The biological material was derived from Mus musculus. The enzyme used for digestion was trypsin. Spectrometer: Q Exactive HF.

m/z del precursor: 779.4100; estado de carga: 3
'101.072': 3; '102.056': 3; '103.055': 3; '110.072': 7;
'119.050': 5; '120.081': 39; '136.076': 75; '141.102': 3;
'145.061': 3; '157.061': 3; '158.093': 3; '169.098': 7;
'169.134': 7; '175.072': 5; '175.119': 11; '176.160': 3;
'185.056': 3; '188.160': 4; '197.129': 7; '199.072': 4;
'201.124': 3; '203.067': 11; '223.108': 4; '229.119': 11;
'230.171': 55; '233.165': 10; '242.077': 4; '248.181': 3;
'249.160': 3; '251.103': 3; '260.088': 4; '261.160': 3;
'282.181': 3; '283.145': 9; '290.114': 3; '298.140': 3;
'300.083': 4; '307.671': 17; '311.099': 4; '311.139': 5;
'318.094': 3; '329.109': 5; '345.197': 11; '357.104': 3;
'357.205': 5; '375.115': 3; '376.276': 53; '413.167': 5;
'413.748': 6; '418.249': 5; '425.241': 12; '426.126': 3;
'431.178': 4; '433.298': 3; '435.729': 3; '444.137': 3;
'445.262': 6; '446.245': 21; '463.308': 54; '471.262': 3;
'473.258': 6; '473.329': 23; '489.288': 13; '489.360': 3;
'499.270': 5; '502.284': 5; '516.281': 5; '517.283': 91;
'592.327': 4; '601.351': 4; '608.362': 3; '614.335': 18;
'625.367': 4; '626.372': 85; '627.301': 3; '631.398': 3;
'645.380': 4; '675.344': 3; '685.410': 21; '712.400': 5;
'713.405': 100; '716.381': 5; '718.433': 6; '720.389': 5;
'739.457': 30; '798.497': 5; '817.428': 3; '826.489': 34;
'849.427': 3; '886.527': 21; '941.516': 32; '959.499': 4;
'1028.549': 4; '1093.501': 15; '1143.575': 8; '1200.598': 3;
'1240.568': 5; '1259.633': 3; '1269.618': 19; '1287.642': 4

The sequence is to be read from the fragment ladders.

The 3+ precursor ion, m/z 779.4100, has neutral mass 2335.208 Da.

The y ladder begins at 19.018 (water plus a proton) and is read from the C-terminus:
y1 376.276: +357.258 = K(+229.16)
y2 463.308: +87.032 = S
y3 626.372: +163.064 = Y
y4 739.457: +113.085 = L/I
y5 886.527: +147.070 = F
The whole peptide (MH+) lies 1449.69 above the last y ion, matching an unresolved gap

b ladder, read from the N-terminal end, beginning with a proton (1.007):
b1 345.197: +344.190 = D with the terminal +229.16
b2 446.245: +101.048 = T
b3 517.283: +71.038 = A
b4 614.335: +97.052 = P
b5 713.405: +99.070 = V
b6 826.489: +113.084 = L/I
b7 941.516: +115.027 = D
b8 1028.549: +87.033 = S
b9 1143.575: +115.026 = D
b10 1200.598: +57.023 = G

Joining the ladders at b 1200.598 and y 886.527: 250.10 = tentatively S + Y, order unknown

Sequence with mass gaps: [TMT6plex]-DTAPVLDSDG<gap 250.10>FLYSK[TMT6plex]. Any L could be I.

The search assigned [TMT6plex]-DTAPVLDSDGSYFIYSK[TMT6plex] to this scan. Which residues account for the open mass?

250.10 Da is SY, whose residues add up to 250.095.
Total: 2335.199 Da calculated, 2335.208 Da from the precursor.

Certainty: very high
Peak identities: 376.276 y1; 463.308 y2; 626.372 y3; 739.457 y4; 886.527 y5; 345.197 b1; 446.245 b2; 517.283 b3; 614.335 b4; 713.405 b5; 826.489 b6; 941.516 b7; 1028.549 b8; 1143.575 b9; 1200.598 b10; 608.362 y3-H2O; 499.270 b3-H2O; 1269.618 b11-H2O; 418.249 a2; 489.288 a3; 685.410 a5; 798.497 a6; 141.102 internal AP-CO; 145.061 internal GS; 169.098 internal AP; 169.134 internal PV-CO; 175.072 internal DS-CO; 185.056 internal DS-H2O; 197.129 internal PV; 201.124 internal LD-CO; 203.067 internal DS; 223.108 internal SY-CO; 229.119 internal LD; 233.165 internal FI-CO; 242.077 internal SDG-H2O; 251.103 internal SY; 260.088 internal SDG; 261.160 internal FI; 283.145 internal YF-CO; 300.083 internal DSD-H2O; 311.139 internal YF; 318.094 internal DSD; 375.115 internal DSDG; 425.241 internal PVLD; 431.178 internal LDSD; 627.301 internal PVLDSD; 120.081 imm F; 136.076 imm Y; 230.171 cleaved tag
Probably mixed in: [TMT6plex]-GTGGVDTAAVADVYDISNIDR [z=3] - 175.119 y1; 445.262 b3; 502.284 b4; 601.351 b5; 716.381 b6; 817.428 b7; 959.499 b9